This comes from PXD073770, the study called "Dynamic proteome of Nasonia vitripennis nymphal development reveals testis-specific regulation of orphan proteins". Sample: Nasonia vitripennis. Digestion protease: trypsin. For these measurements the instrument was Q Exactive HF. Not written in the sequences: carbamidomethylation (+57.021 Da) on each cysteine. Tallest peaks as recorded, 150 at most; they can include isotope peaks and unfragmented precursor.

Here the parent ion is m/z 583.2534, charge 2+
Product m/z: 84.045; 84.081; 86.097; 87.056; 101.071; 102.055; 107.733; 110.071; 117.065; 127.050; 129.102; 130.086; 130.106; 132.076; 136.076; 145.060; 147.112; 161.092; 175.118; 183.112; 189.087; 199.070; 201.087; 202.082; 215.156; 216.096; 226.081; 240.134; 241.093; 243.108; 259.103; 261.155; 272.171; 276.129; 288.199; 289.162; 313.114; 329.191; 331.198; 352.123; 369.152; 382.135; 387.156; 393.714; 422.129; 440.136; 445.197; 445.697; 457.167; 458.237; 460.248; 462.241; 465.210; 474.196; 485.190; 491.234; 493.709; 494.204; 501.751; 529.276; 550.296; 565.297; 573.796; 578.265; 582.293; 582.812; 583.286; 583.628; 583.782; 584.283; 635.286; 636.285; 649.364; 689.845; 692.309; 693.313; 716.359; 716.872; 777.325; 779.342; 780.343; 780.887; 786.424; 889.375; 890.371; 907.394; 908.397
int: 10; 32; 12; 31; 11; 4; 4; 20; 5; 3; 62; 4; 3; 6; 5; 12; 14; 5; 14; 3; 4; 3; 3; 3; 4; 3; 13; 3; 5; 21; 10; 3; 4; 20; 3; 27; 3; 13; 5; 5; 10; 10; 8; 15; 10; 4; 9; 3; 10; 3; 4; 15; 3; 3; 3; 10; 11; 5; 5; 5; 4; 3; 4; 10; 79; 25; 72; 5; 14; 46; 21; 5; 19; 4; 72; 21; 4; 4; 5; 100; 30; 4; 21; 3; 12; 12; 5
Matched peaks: imm(Q-NH3) 84.045 | imm(N) 87.056 | imm(Q) 101.071 | a2 117.065 | b2-H2O 127.050 | b2 145.060 | y1 175.118 | internal SN 202.082 | internal QS 216.096 | b3-H2O 241.093 | internal NQ 243.108 | b3 259.103 | y3 289.162 | b4-H2O 369.152 | b4 387.156 | y9-H2O²⁺ 445.197 | y9-H2O²⁺ isotope 445.697 | b5-NH3 457.167 | b5 474.196 | y4 491.234 | y5 578.265 | y6 635.286 | y6 isotope 636.285 | y7 692.309 | y7 isotope 693.313 | y8 779.342 | y8 isotope 780.343 | y9-H2O 889.375 | y9-NH3 890.371 | y9 907.394 | y9 isotope 908.397
Possible identities:
- GSNQSGGSW[Oxidation]GGR - 0.90
PTMs: oxidation on W9
Elemental formula: C45H68N18O19
Error: +1.2 ppm
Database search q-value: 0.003
From protein: RRM domain-containing protein (100123675, A0A7M7PZM6)
Location: 225-236
Observed mass: 1164.492 Da
Order taken from the database: G1-S2